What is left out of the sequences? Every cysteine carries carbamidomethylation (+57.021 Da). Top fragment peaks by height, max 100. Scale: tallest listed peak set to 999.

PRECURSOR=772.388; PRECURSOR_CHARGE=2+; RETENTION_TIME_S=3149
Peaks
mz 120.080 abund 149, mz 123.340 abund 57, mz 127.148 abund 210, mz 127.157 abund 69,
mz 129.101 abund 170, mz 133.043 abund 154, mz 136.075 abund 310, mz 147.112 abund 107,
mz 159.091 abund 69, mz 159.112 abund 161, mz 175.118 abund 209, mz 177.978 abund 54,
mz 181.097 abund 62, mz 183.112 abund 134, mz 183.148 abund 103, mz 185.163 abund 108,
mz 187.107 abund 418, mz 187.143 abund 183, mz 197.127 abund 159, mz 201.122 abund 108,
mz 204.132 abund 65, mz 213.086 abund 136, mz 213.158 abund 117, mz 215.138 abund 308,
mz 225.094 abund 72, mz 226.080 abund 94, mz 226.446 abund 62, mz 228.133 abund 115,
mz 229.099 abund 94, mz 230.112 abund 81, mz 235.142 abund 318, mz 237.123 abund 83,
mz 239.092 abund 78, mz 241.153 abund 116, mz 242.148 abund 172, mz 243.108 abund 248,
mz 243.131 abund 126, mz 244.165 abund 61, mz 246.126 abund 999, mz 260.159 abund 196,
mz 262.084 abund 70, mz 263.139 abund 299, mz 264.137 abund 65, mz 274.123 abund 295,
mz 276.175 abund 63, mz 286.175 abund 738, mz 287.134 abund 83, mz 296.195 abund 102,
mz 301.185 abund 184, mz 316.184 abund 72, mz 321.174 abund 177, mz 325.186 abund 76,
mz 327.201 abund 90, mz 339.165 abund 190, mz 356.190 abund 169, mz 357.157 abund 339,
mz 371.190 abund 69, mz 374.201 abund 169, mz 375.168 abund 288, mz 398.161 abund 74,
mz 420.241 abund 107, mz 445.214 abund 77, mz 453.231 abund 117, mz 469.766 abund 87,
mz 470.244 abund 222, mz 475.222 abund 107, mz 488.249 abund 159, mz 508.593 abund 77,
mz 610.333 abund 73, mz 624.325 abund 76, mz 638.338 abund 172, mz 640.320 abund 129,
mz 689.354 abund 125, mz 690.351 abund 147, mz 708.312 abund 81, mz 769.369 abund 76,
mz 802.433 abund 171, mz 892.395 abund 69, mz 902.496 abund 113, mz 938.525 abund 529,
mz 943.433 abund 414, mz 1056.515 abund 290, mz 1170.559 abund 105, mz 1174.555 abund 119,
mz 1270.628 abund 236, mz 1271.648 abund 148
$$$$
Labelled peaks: y(1) at 147.112; y(3) at 321.174; y(4) at 420.241; y(6) at 640.320; y(7) at 769.369; y(9) at 943.433; y(10) at 1056.515; y(12) at 1270.628; b(2) at 274.123; b(3) at 375.168; b(4) at 488.249; y(1)-H2O at 129.101; b(3)-H2O at 357.157; b(4)-H2O at 470.244; a(1) at 133.043; a(2) at 246.126; Y immonium at 136.075
ID: CITLISSEGYVSSK (prob. 0.99)
Elemental formula: C66H110N16O24S; Theoretical neutral mass: 1542.7600 Da; Matched intensity: 32%; From protein: Polymeric immunoglobulin receptor (PIGR, P01833); Species: Homo sapiens; Measured neutral mass: 1542.761 Da; Cleavage: one end was not made by the enzyme; Residues whose order the peaks leave open: C1-I2, G9-Y10

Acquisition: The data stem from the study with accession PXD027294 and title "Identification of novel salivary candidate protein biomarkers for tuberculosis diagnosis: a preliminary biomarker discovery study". The sample was sourced from Homo sapiens. Sample conditions: material: saliva. The proteins were cleaved with trypsin. Data were collected with HCD fragmentation on Q Exactive.